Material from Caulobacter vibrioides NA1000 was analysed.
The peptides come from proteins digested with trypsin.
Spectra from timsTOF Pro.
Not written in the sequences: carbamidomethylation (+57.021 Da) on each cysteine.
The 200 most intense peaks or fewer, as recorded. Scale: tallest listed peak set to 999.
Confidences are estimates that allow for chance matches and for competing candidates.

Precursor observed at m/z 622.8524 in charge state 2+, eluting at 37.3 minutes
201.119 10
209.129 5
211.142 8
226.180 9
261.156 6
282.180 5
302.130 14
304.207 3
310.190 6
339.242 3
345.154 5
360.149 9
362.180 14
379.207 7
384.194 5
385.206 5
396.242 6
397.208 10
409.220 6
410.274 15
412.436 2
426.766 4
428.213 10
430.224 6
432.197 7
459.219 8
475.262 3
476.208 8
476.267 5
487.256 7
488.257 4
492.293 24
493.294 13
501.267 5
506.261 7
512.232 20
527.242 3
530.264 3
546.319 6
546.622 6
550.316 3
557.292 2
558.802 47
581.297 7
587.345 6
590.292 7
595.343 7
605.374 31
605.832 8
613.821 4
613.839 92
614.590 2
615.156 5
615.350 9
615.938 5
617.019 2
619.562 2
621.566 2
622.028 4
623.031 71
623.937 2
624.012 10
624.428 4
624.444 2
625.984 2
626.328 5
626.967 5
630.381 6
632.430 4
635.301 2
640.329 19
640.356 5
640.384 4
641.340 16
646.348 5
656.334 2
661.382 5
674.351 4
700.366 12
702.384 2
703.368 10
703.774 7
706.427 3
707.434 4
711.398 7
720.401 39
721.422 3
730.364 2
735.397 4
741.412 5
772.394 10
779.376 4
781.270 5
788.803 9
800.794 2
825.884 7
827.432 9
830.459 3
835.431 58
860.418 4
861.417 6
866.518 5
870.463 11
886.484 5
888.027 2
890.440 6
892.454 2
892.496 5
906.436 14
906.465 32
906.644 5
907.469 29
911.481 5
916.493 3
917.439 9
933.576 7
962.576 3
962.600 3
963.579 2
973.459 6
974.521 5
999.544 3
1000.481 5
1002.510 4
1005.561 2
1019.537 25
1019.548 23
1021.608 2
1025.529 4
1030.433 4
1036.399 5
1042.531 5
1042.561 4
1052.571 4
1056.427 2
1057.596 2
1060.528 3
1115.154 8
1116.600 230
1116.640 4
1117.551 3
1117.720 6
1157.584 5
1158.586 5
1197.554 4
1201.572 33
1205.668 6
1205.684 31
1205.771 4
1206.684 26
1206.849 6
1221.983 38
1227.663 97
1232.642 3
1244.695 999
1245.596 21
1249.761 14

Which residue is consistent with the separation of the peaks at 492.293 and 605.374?
Gap: 113.081 | Match: leucine or isoleucine (L/I) | Residue mass: 113.084

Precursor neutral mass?
1243.690 Da, calculated as (m/z − 1.00728) × 2.

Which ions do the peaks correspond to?
- 379.21: y3
- 492.29: y4
- 605.37: y5
- 720.40: y6
- 835.43: y7
- 906.47: y8
- 1019.55: y9
- 1116.60: y10
- 558.80: y10++
- 410.27: b4
- 640.33: b6
- 362.18: y3-NH3
- 475.26: y4-NH3
- 702.38: y6-H2O
- 703.37: y6-NH3
- 501.27: y9-H2O++
- 209.13: b2-NH3
- 735.40: b7-H2O
- 1052.57: b10-H2O
- 1244.70: precursor
- 282.18: int. PLA
- 397.21: int. PLAD
- 512.23: int. PLADD
- 493.29: y4 isotope
- 907.47: y8 isotope

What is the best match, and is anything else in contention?
KPLADDILFGR (firm, 99%)